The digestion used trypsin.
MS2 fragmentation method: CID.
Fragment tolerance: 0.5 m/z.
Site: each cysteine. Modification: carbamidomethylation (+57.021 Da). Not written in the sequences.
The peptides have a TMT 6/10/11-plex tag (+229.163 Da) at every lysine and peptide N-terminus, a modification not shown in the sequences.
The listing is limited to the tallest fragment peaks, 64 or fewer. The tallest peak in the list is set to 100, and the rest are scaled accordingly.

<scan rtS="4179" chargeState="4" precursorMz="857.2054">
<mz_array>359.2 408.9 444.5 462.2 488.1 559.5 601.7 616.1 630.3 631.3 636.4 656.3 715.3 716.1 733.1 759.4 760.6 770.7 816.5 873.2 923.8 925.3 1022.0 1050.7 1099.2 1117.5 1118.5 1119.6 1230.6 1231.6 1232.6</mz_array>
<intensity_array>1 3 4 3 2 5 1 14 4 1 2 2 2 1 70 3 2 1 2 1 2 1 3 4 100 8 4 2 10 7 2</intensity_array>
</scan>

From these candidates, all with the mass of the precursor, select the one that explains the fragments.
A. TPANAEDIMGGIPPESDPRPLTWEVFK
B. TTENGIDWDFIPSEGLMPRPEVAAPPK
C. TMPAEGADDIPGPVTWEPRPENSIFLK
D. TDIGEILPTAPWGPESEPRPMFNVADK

It is C, TMPAEGADDIPGPVTWEPRPENSIFLK.

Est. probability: 0.90
Annotation: b6++ 408.9; b2 462.2; y13+++ or b10++ 616.1; b4 630.3; b4 13C 631.3; y3 636.4; y17+++ 733.1; b5 759.4; y13++ 923.8; y15++ 1022.0; b9 1117.5; b9 13C 1118.5; b10 1230.6; b10 13C 1231.6